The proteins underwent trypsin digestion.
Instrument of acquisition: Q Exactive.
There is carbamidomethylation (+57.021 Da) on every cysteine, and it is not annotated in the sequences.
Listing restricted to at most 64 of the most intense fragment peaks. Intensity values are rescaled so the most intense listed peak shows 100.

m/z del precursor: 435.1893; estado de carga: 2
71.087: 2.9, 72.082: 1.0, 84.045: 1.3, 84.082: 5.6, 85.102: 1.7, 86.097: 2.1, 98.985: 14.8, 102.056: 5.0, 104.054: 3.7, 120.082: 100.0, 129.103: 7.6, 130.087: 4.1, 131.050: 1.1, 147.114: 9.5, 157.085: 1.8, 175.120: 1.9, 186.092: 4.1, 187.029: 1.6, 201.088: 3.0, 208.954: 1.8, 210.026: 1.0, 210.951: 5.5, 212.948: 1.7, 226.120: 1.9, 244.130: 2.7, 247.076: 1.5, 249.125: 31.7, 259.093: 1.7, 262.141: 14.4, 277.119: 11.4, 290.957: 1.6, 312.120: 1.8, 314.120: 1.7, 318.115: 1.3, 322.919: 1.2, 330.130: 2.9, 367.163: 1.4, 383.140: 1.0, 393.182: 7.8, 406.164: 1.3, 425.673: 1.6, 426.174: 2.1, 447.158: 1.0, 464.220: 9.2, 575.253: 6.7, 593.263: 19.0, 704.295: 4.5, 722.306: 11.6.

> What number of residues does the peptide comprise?
A total of 7 residues.

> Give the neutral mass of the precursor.
Neutral mass = 2 × (m/z − 1.00728) = 868.364 Da.

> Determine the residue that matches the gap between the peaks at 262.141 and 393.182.
Gap of 131.041 observed, consistent with residue mass 131.040 for methionine (M).

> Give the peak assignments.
{"immonium E-H2O": 84.045, "immonium K-NH3": 84.082, "immonium E": 102.056, "immonium M": 104.054, "immonium F": 120.082, "y(1)-H2O": 129.103, "y(1)-NH3": 130.087, "y(1)": 147.114, "internal EA": 201.088, "y(2)-H2O": 244.130, "internal MD": 247.076, "a(2)": 249.125, "internal EE": 259.093, "y(2)": 262.141, "b(2)": 277.119, "internal EEA-H2O": 312.120, "internal AMD": 318.115, "internal EEA": 330.130, "y(3)": 393.182, "b(3)": 406.164, "internal EAMD": 447.158, "y(4)": 464.220, "y(5)-H2O": 575.253, "y(5)": 593.263, "y(6)-H2O": 704.295, "y(6)": 722.306}

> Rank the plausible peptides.
FEEAMDK
Confidence: near certain

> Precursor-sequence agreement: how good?
The theoretical m/z is 435.1891, which gives an error of +0.4 ppm.